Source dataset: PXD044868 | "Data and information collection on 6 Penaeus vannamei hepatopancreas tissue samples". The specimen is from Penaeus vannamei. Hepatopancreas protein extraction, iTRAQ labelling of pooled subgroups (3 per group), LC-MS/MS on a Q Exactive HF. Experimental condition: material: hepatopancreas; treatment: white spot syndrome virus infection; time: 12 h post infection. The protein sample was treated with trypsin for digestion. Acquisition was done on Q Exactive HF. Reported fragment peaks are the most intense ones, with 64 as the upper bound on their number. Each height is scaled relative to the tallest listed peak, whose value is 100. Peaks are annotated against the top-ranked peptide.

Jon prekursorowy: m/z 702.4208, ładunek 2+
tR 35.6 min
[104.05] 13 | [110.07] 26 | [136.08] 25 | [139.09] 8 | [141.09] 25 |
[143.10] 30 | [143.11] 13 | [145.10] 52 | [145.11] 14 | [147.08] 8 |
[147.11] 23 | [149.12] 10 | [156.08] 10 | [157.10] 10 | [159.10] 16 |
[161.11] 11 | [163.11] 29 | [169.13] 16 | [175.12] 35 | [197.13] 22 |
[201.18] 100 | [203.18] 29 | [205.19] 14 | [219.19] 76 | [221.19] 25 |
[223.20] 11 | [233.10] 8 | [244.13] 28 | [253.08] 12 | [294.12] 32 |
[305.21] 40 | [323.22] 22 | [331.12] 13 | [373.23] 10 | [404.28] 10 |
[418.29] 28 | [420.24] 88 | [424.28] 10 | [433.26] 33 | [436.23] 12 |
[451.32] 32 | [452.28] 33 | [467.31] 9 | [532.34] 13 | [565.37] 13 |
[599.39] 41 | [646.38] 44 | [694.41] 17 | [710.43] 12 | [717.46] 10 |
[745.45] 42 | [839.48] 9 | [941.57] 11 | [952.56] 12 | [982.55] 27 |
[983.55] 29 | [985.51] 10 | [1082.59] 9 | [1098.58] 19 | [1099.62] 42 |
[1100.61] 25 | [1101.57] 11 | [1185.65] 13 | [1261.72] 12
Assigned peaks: y1 at 451.32; y4 at 710.43; y5 at 839.48; y5(2+) at 420.24; y6 at 952.56; b1 at 452.28; b2 at 565.37; b3 at 694.41; a1 at 424.28
ID: [iTRAQ8plex]-FLETSAK[iTRAQ8plex]
Match confidence: 45%
Alternative assignments: [iTRAQ8plex]-FIETSAK[iTRAQ8plex], 45%